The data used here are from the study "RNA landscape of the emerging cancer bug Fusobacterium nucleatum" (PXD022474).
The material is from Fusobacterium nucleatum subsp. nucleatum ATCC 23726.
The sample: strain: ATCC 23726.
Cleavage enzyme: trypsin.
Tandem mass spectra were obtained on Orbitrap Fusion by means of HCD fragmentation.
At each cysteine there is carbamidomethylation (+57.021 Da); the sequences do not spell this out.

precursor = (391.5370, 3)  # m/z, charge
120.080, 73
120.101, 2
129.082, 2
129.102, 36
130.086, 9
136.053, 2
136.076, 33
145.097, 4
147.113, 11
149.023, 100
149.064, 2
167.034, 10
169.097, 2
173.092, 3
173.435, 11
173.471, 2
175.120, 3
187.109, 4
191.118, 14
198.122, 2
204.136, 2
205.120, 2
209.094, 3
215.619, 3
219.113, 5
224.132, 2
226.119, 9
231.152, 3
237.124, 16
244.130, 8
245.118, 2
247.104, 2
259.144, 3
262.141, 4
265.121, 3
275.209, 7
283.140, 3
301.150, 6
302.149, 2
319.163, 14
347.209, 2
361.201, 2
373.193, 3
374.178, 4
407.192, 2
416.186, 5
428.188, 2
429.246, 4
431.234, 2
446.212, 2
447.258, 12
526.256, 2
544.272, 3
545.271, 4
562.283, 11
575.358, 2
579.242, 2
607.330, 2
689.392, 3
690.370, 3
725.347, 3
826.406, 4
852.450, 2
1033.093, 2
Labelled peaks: [(147.11, "y1 +K"), (262.14, "y2 +D"), (319.16, "y3 +G"), (447.26, "y4 +K"), (224.13, "y4++"), (562.28, "y5 +N[+0.9840]"), (725.35, "y6 +Y"), (826.41, "y7 +T"), (347.21, "b3 +KFA"), (129.10, "y1-H2O"), (130.09, "y1-NH3"), (244.13, "y2-H2O"), (245.12, "y2-NH3"), (301.15, "y3-H2O"), (429.25, "y4-H2O"), (215.62, "y4-NH3++"), (544.27, "y5-H2O"), (259.14, "b2-NH3"), (431.23, "b4-NH3"), (145.10, "int AT-CO"), (173.09, "int AT"), (191.12, "int FA-CO"), (219.11, "int FA"), (237.12, "int TY-CO"), (265.12, "int TY"), (407.19, "int YN[+0.9840]K"), (120.08, "imm F"), (136.08, "imm Y")]
First choice: KFATYN[+0.9840]KGDK (almost certain, 99%)
Modifications: deamidation on N6 | Molecular formula: C53H81N13O17 | Theoretical neutral mass: 1171.5873 Da | Mass error: +1.6 ppm | Backbone bonds with an ion: 7 of 9 | Species: Fusobacterium nucleatum | Order not fixed by the main ion series: K1-A3